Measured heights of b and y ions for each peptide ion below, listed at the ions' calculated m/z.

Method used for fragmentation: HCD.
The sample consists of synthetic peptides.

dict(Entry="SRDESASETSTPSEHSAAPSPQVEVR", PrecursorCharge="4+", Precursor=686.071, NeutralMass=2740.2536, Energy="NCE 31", peakList=[(175.119, 44, "y1"), (274.187, 25, "y2"), (359.167, 6, "b3"), (364.208, 100, "y6++"), (403.230, 8, "y3"), (456.251, 15, "y8++"), (482.204, 23, "b9++"), (488.210, 14, "b4"), (502.298, 43, "y4"), (525.720, 5, "b10++"), (575.242, 12, "b5"), (587.250, 4, "b17+++"), (630.357, 27, "y5"), (639.333, 5, "y12++"), (646.279, 62, "b6"), (670.324, 3, "y19+++"), (672.291, 6, "b20+++"), (727.410, 49, "y6"), (733.311, 35, "b7"), (747.371, 17, "y14++"), (795.897, 73, "y15++"), (814.442, 3, "y7"), (823.365, 3, "b24+++"), (844.853, 6, "b16++"), (846.421, 19, "y16++"), (862.354, 40, "b8"), (880.372, 8, "b17++"), (889.937, 10, "y17++"), (911.495, 43, "y8"), (915.890, 36, "b18++"), (940.461, 10, "y18++"), (963.401, 27, "b9"), (964.417, 10, "b19++"), (982.532, 7, "y9"), (1004.982, 3, "y19++"), (1007.933, 10, "b20++"), (1050.433, 10, "b10"), (1053.569, 15, "y10"), (1120.489, 3, "b22++"), (1140.601, 10, "y11"), (1151.481, 7, "b11"), (1234.544, 1, "b24++"), (1249.568, 2, "y24++"), (1277.660, 1, "y12"), (1406.702, 5, "y13"), (1464.609, 1, "b14")])

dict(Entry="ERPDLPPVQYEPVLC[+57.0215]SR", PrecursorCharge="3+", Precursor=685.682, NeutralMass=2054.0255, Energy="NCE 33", peakList=[(175.119, 26, "y1"), (262.151, 3, "y2"), (286.151, 2, "b2"), (306.161, 2, "b5++"), (354.687, 31, "b6++"), (366.197, 13, "y6++"), (403.214, 17, "b7++"), (422.182, 8, "y3"), (452.748, 4, "b8++"), (498.231, 25, "b4"), (516.777, 6, "b9++"), (535.266, 16, "y4"), (598.309, 3, "b10++"), (611.315, 67, "b5"), (625.814, 3, "y10++"), (662.830, 1, "b11++"), (708.367, 6, "b6"), (722.866, 5, "y12++"), (731.387, 100, "y6"), (860.429, 19, "y7"), (904.489, 30, "b8"), (1023.493, 32, "y8"), (1032.547, 23, "b9"), (1151.551, 12, "y9"), (1195.611, 1, "b10"), (1250.620, 7, "y10"), (1324.653, 5, "b11"), (1347.673, 3, "y11")])

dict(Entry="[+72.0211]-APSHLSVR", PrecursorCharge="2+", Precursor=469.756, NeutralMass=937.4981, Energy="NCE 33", peakList=[(144.066, 7, "b1"), (175.119, 34, "y1"), (241.118, 12, "b2"), (274.187, 4, "y2"), (306.185, 84, "y5++"), (328.150, 1, "b3"), (349.701, 40, "y6++"), (361.219, 40, "y3"), (398.227, 100, "y7++"), (465.209, 6, "b4"), (474.303, 73, "y4"), (578.293, 1, "b5"), (611.362, 54, "y5"), (665.325, 1, "b6"), (698.394, 86, "y6"), (795.447, 51, "y7")])